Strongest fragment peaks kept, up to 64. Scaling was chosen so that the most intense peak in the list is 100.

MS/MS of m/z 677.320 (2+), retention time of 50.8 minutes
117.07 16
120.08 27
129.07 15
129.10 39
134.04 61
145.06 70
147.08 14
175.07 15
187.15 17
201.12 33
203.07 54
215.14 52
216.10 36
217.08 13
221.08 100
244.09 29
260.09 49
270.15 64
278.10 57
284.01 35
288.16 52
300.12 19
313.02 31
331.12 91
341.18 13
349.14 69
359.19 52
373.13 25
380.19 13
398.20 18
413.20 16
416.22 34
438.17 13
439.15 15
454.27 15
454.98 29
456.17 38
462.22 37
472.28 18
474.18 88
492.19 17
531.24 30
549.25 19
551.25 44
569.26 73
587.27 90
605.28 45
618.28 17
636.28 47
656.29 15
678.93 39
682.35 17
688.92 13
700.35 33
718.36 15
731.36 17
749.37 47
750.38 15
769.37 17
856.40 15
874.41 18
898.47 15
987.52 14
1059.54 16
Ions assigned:
- 134.04: y1 +D
- 221.08: y2 +S
- 278.10: y3 +G
- 349.14: y4 +A
- 462.22: y5 +L
- 549.25: y6 +S
- 636.28: y7 +S
- 749.37: y8 +L
- 175.07: b2 +SS
- 492.19: b5 +SET
- 605.28: b6 +I
- 718.36: b7 +L
- 203.07: y2-H2O
- 260.09: y3-H2O
- 331.12: y4-H2O
- 531.24: y6-H2O
- 731.36: y8-H2O
- 244.09: b3-H2O
- 373.13: b4-H2O
- 474.18: b5-H2O
- 587.27: b6-H2O
- 700.35: b7-H2O
- 874.41: b9-H2O
- 147.08: a2
- 117.07: int(GS-CO)
- 129.07: int(AG)
- 145.06: int(GS)
- 187.15: int(TI-CO)
- 201.12: int(LS)
- 215.14: int(TI)
- 216.10: int(AGS)
- 217.08: int(SE)
- 270.15: int(LSS-H2O)
- 288.16: int(LSS)
- 359.19: int(SSLA)
Assignment: SSSETILSSLAGSD (prob. 99%)
Matched intensity: 69%
Bonds covered: 10 of 13
Species: Homo sapiens
Residues whose order the peaks leave open: S3-T5

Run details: The origin of the sample is Homo sapiens. The fragments were produced by HCD.